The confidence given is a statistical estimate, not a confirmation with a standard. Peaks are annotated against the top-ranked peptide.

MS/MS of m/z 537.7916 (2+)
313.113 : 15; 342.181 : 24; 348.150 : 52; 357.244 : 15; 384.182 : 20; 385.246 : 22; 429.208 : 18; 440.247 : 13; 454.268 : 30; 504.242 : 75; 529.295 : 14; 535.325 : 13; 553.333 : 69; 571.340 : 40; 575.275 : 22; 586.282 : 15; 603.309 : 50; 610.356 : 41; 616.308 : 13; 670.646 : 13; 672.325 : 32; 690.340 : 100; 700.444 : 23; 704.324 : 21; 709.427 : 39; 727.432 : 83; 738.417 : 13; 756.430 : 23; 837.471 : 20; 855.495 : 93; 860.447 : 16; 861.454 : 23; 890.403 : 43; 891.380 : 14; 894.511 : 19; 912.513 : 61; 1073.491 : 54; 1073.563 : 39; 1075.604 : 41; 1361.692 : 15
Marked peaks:
- 348.150: y4
- 504.242: y6 +GV
- 603.309: y7 +V
- 690.340: y8 +S
- 860.447: y10 +AV
- 385.246: b4
- 571.340: b6 +SV
- 727.432: b8 +GV
- 855.495: b9 +Q
- 912.513: b10 +G
- 429.208: y5-H2O
- 586.282: y7-NH3
- 672.325: y8-H2O
- 454.268: b5-H2O
- 553.333: b6-H2O
- 610.356: b7-H2O
- 709.427: b8-H2O
- 894.511: b10-H2O
Sequence: LTAVSVGVQGSG (prob. 99%)
Chemical formula: C45H79N13O17
Matched intensity: 63%
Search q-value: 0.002
Protein: Superoxide dismutase [Mn], mitochondrial (Sod2, P09671)
Residues: 135-146
Termini: one end was not made by the enzyme
Order not fixed by the main ion series: L1-T2, A3-V4, G7-V8, S11-G12

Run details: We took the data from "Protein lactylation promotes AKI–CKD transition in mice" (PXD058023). The material is from Mus musculus. The sample: material: kidney. Peptides were generated by digestion with trypsin. Acquisition instrument: timsTOF Pro. Where isotope peaks gave a fragment's charge, it was converted to its singly charged m/z.